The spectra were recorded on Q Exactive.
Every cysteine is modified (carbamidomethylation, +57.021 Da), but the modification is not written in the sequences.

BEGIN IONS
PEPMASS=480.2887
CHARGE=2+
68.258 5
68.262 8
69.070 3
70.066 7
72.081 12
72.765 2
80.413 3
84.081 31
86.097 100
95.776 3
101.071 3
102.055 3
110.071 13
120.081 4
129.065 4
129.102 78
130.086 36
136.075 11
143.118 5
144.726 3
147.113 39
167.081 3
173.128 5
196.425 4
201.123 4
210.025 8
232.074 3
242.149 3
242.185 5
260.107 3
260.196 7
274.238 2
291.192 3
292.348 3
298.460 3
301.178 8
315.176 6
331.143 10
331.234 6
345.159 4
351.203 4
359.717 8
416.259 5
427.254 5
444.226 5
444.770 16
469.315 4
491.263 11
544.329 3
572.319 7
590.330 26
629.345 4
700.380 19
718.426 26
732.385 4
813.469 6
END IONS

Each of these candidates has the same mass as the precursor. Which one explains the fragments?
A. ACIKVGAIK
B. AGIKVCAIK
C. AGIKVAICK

B fits best. Compare the matched b and y ions: 11 for A, 16 for B and 11 for C.

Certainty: very strong
Ion assignments:
m/z 72.081: Imm-V
m/z 84.081: Imm-K-NH3
m/z 86.097: Imm-L/I
m/z 101.071: a2
m/z 129.065: b2
m/z 129.102: y1-H2O
m/z 130.086: y1-NH3
m/z 147.113: y1
m/z 232.074: CA internal
m/z 242.149: b3
m/z 242.185: y2-H2O
m/z 260.107: VC internal
m/z 260.196: y2
m/z 315.176: b6++
m/z 331.143: VCA internal
m/z 331.234: y3
m/z 345.159: CAI internal
m/z 351.203: y6-NH3++
m/z 359.717: y6++
m/z 416.259: y7++
m/z 444.226: VCAI internal
m/z 444.770: y8++
m/z 469.315: b5
m/z 491.263: y4
m/z 590.330: y5
m/z 629.345: b6
m/z 700.380: b7
m/z 718.426: y6
m/z 813.469: b8